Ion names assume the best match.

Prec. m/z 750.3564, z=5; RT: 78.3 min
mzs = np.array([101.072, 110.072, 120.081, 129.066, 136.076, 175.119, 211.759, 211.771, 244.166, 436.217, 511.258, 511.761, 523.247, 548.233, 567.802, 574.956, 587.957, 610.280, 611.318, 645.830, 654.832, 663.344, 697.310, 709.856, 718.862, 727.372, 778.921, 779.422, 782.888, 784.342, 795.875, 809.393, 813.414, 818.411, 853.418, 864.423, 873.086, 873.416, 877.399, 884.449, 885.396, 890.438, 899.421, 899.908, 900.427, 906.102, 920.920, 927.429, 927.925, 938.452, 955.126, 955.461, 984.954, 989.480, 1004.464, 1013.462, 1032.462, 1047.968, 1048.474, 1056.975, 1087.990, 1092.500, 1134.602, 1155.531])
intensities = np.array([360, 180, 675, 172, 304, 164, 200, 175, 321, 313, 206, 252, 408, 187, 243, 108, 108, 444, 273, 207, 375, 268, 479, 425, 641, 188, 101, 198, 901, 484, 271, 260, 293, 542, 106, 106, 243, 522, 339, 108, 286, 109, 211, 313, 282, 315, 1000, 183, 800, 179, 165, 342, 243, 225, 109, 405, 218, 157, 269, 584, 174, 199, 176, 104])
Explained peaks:
175.119: y1 +R
436.217: y4 +SSS
523.247: y5 +S
610.280: y6 +S
697.310: y7 +S
784.342: y8 +S
885.396: y9 +T
1032.462: y10 +F
795.875: y15^2
877.399: y16^2 +Y
920.920: y17^2 +S
984.954: y18^2 +Q
1013.462: y19^2 +G
1056.975: y20^2 +S
1092.500: y21^2 +A
813.414: b7
884.449: b8 +A
511.258: b9^2 +H
1134.602: b10 +L
567.802: b10^2
611.318: b11^2 +S
654.832: b12^2 +S
718.862: b13^2 +Q
782.888: b14^2 +Q
818.411: b15^2 +A
574.956: b16^3 +S
890.438: b17^2 +G
873.086: b24^3
906.102: b25^3 +V
955.126: b26^3 +F
1047.968: y20-18^2
1048.474: y20-17^2
645.830: b12-18^2
709.856: b13-18^2
809.393: b15-18^2
853.418: b16-17^2
989.480: b19-17^2
101.072: imm. Q
110.072: imm. H
120.081: imm. F
136.076: imm. Y
511.761: b9^2 13C
873.416: b24^3 13C
955.461: b26^3 13C
Best match: RLLEGEDAHLSSQQASGQSYSSREVFTSSSSSSSR (99%)
Modified residues: none | Formula: C152H243N49O62 | Calculated monoisotopic mass: 3746.7368 Da | Share of listed intensity explained: 77% | Bond coverage: 23 of 34 | Protein match: Keratin, type I cytoskeletal 16 (KRT16, P08779) | Protein positions: 419-453 | Protein's organism: Homo sapiens

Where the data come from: The sample originates from Homo sapiens. The sample: material: stimulated saliva; extract: LysC and trypsin digest; method: nano-LC C18 reversed phase, Q Exactive HF, top12 DDA HCD. Peptides were produced with trypsin as the protease. Precursor fragmentation: HCD.